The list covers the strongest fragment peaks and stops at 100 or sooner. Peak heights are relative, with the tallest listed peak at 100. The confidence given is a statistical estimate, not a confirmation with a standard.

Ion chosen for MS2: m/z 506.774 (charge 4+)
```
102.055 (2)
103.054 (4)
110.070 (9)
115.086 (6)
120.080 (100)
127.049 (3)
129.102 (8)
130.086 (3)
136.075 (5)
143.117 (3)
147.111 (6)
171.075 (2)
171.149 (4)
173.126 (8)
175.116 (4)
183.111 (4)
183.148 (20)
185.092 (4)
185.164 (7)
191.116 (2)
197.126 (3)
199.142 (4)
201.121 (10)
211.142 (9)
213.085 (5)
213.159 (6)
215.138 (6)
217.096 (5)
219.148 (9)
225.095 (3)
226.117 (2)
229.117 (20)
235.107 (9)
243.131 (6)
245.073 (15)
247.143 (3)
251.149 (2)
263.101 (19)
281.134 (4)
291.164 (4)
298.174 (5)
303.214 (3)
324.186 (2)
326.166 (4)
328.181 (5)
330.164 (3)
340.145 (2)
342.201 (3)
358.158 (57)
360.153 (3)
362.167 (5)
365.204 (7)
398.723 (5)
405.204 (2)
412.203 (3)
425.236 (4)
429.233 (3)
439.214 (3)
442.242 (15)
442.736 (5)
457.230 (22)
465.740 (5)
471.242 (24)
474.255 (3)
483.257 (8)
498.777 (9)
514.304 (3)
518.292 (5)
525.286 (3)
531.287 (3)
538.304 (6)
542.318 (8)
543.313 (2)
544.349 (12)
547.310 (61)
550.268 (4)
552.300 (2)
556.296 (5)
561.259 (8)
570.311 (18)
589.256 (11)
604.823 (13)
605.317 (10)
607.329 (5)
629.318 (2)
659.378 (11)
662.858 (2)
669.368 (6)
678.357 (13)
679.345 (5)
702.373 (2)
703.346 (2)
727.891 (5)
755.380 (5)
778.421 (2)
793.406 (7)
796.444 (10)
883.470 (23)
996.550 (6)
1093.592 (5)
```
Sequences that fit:
1) LDEIVVFDPLSHDQLRK: 0.99
Mods: none
Matched intensity: 77%
Bonds covered: 14 of 16
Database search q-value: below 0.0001
Residues the ladder does not order: L1-D2, Q14-L15
Fragment ions:
- Imm-E, 102.055
- Imm-H, 110.070
- Imm-F, 120.080
- y1-H2O, 129.102
- y1-NH3, 130.086
- y1, 147.111
- int(VV-CO), 171.149
- int(PL-CO), 183.148
- int(DP-CO), 185.092
- int(IV-CO), 185.164
- int(VV), 199.142
- a2, 201.121
- int(PL), 211.142
- int(DP), 213.085
- int(IV), 213.159
- int(EI-CO), 215.138
- int(VF-CO), 219.148
- int(SH), 225.095
- b2, 229.117
- int(FD-CO), 235.107
- int(EI), 243.131
- int(DE), 245.073
- int(VF), 247.143
- int(FD), 263.101
- int(PLS), 298.174
- y2, 303.214
- a3, 330.164
- b3-H2O, 340.145
- int(EIV), 342.201
- b3, 358.158
- int(FDP), 360.153
- int(VFD), 362.167
- y9^3, 365.204
- y6^2, 398.723
- y7^2, 442.242
- int(DEIV), 457.230
- b4, 471.242
- y8^2, 498.777
- y9-H2O^2, 538.304
- a5, 542.318
- y4, 544.349
- y9^2, 547.310
- b5-H2O, 552.300
- b5, 570.311
- y10^2, 604.823
- y5, 659.378
- b6, 669.368
- y11^2, 678.357
- y12^2, 727.891
- y6-H2O, 778.421
- y6, 796.444
- y7, 883.470
- y8, 996.550
- y9, 1093.592

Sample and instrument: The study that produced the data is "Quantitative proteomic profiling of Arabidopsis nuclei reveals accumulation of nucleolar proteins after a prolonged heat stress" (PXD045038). Biological source: Arabidopsis thaliana. Conditions of this sample: strain: Col-0; material: seedling nuclei; time: 15-day-old seedlings; medium: MS medium with 1% sucrose; extract: nuclear protein extract. Peptides were generated by digestion with trypsin. Analysis was carried out on Q Exactive Plus.